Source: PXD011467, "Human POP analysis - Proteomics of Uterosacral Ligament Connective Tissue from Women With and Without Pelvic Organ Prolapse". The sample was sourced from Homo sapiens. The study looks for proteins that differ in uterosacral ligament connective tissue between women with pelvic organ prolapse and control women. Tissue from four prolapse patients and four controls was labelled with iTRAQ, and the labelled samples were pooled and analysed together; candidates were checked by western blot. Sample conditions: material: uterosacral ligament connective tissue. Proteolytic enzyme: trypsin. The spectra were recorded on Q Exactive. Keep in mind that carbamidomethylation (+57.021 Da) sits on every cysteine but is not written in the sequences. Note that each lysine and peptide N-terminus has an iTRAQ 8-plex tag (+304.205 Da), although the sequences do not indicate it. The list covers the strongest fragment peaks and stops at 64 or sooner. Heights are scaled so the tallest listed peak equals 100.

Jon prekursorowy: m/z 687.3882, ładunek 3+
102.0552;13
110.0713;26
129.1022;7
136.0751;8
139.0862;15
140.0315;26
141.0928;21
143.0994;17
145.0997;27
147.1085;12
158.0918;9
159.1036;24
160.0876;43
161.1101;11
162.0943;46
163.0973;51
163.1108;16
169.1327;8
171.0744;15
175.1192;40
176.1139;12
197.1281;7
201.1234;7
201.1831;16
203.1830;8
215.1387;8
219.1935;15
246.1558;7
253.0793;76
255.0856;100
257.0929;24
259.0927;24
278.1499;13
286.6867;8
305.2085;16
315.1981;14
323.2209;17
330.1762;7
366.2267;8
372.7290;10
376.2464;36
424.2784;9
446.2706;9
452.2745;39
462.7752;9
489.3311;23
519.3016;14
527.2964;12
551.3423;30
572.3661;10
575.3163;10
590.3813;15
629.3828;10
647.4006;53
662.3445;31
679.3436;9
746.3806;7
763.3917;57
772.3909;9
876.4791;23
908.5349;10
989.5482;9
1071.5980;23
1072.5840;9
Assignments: 175.12 (y1 +R), 246.16 (y2 +A), 446.27 (y4 +VT), 575.32 (y5 +E), 662.34 (y6 +S), 763.39 (y7 +T), 876.48 (y8 +I), 989.55 (y9 +L), 376.25 (b1 +A), 489.33 (b2 +I), 590.38 (b3 +T), 647.40 (b4 +G), 1071.60 (b8), 158.09 (y1-NH3), 330.18 (y3-NH3), 572.37 (b3-H2O), 629.38 (b4-H2O), 102.06 (immonium E)
Best candidate: AITGPPTELITSEVTAR
Reliability: confident, 99%
Formula: C83[13C]7H154N23[15N]O30
Calculated monoisotopic mass: 2059.1468 Da
Error: -1.9 ppm
Explained intensity: 30%
Bond coverage: 12 of 16
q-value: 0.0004
Organism: Homo sapiens
Measured neutral mass: 2059.143 Da
Termini: one end was not made by the enzyme